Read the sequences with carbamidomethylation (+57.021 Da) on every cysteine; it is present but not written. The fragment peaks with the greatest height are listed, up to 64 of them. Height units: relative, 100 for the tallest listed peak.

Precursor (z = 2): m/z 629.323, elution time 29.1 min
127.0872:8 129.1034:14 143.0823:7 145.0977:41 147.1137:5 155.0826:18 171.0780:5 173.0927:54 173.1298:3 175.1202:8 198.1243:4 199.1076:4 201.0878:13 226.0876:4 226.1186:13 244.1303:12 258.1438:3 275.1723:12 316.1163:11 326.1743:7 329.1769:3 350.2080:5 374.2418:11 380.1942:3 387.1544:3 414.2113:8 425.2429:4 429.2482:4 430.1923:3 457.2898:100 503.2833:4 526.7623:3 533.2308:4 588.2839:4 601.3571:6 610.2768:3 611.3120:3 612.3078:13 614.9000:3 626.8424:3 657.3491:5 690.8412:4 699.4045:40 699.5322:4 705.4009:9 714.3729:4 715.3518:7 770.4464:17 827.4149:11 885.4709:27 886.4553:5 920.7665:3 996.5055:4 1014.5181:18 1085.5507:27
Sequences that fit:
1. TAAEDAPVEVGAK [99%]
Modifications: none
Bonds covered: 9 of 12
From protein: Parathymosin isoform X1 (PTMS, A0A6J0UNX7)
Location: 5-17
Precursor neutral mass: 1256.631 Da
Peaks accounted for: {"y1": 147.1137, "y3": 275.1723, "y4": 374.2418, "y5": 503.2833, "y7": 699.4045, "y7++": 350.2080, "y8": 770.4464, "y9": 885.4709, "y10": 1014.5181, "y11": 1085.5507, "b2": 173.0927, "b3": 244.1303, "y1-H2O": 129.1034, "y3-NH3": 258.1438, "y10-H2O": 996.5055, "b2-H2O": 155.0826, "b3-H2O": 226.1186, "a2": 145.0977, "int(AA)": 143.0823, "int(AE)": 201.0878, "int(AED)": 316.1163, "int(PVE)": 326.1743, "int(AAED)": 387.1544, "int(PVEV)": 425.2429}

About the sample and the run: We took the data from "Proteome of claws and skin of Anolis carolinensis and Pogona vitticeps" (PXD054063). The study covers Anolis carolinensis and Pogona vitticeps. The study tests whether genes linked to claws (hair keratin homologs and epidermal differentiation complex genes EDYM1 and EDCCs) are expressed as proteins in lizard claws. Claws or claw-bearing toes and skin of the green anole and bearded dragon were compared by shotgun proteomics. Proteins were proteolysed with trypsin. MS instrument: Orbitrap Exploris 480 | fragmentation: HCD.